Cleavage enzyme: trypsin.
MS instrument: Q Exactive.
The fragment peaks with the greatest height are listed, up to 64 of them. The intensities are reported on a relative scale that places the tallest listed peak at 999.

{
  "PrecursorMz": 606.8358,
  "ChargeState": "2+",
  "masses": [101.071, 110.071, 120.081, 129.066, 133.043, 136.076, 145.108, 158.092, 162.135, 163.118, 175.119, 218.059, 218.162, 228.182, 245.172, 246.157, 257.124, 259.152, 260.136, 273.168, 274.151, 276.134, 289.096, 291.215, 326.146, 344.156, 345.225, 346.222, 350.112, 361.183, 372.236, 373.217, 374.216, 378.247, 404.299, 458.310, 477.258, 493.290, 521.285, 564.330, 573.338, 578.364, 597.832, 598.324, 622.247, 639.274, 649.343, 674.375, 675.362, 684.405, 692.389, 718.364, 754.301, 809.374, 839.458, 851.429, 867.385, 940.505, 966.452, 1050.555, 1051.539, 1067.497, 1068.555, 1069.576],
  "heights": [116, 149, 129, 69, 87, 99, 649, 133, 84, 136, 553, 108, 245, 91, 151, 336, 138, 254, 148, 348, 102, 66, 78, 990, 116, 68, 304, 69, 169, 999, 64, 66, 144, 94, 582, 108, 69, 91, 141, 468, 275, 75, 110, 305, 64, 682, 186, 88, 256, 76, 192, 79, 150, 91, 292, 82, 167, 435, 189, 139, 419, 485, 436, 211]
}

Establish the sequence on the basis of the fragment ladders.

Charge 2+ and m/z 606.8358 put the neutral mass of the precursor at 1211.657 Da.

y series, read from the C-terminus, starting from water plus a proton (19.018):
y1 291.215: +272.197 = K(+144.10)
y2 404.299: +113.084 = L/I
y3 564.330: +160.031 = C(+57.02)
y4 692.389: +128.059 = Q
y5 839.458: +147.069 = F
y6 940.505: +101.047 = T
The whole peptide (MH+) lies 272.16 above the last y ion, matching Q with the terminal +144.10

The b-ion series, read from the N-terminus, with a start of 1.007 (one proton):
b1 273.168: +272.161 = Q with the terminal +144.10
b2 374.216: +101.048 = T
b3 521.285: +147.069 = F
b4 649.343: +128.058 = Q
b5 809.374: +160.031 = C(+57.02)
Remainder from the last b ion to MH+ minus water: 385.28 = a gap that may be K(+144.10) + L/I (this step gives no order)

[iTRAQ4plex]-QTFQC[Carbamidomethyl]LK[iTRAQ4plex] is the matched peptide, and its calculated mass is 1211.658 Da. Caveat: nothing in these steps tells L from I.

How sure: confident, 99%
Ion assignments: 291.22 = y1; 404.30 = y2; 564.33 = y3; 692.39 = y4; 839.46 = y5; 940.51 = y6; 273.17 = b1; 374.22 = b2; 521.29 = b3; 649.34 = b4; 809.37 = b5; 674.38 = y4-H2O; 675.36 = y4-NH3; 245.17 = a1; 346.22 = a2; 493.29 = a3; 597.83 = prec-H2O(2+); 598.32 = prec-NH3(2+); 101.07 = imm(Q); 120.08 = imm(F); 133.04 = imm(C(cam)); 145.11 = cleaved tag